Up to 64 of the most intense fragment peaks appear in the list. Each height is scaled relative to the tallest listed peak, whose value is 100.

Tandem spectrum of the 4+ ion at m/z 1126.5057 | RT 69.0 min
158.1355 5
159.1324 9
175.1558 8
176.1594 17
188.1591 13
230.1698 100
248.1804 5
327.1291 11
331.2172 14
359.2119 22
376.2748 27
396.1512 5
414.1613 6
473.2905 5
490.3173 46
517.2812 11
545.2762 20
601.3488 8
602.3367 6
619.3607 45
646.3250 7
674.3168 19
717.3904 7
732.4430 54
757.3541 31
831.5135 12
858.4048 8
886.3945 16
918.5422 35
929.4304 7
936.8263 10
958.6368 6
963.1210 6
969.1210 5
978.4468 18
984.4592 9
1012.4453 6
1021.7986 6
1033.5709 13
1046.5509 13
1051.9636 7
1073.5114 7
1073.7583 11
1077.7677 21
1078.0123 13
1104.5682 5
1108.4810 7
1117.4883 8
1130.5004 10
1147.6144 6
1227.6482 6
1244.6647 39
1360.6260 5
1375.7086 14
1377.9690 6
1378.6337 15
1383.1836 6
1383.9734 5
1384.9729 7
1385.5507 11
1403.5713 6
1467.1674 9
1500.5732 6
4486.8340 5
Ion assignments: 230.1698 -> cleaved tag, 327.1291 -> PND internal, 331.2172 -> a1, 359.2119 -> b1, 376.2748 -> y1, 414.1613 -> PNDS internal, 473.2905 -> y2-NH3, 490.3173 -> y2, 545.2762 -> b3, 601.3488 -> y3-H2O, 602.3367 -> y3-NH3, 619.3607 -> y3, 646.3250 -> a4, 674.3168 -> b4, 732.4430 -> y4, 757.3541 -> b5-H3PO4, 831.5135 -> y5, 886.3945 -> b6-H3PO4, 918.5422 -> y6, 1033.5709 -> y7, 1046.5509 -> y14++, 1147.6144 -> y8, 1227.6482 -> y9-NH3, 1244.6647 -> y9, 1375.7086 -> y10
Candidate peptides: {"[TMT6plex]-EGEET[Phospho]EGS[Phospho]EEDDK[TMT6plex]ENDK[TMT6plex]TEEMPNDSVLENK[TMT6plex]": "55%", "[TMT6plex]-EGEET[Phospho]EGSEEDDK[TMT6plex]ENDK[TMT6plex]T[Phospho]EEMPNDSVLENK[TMT6plex]": "25%", "[TMT6plex]-EGEETEGS[Phospho]EEDDK[TMT6plex]ENDK[TMT6plex]T[Phospho]EEMPNDSVLENK[TMT6plex]": "15%"}
The fragments leave the site open.
From protein: Nuclear autoantigenic sperm protein (NASP, P49321)
Measured neutral mass: 4501.994 Da

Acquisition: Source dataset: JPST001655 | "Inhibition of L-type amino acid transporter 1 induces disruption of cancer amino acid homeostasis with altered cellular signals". The sample was prepared from Homo sapiens. The sample: material: biliary tract cancer cells; strain: KKU-055; time: 30 min; extract: Fe(III)-IMAC phosphopeptide enrichment. Proteolysis: trypsin. Analysis was carried out on Q Exactive.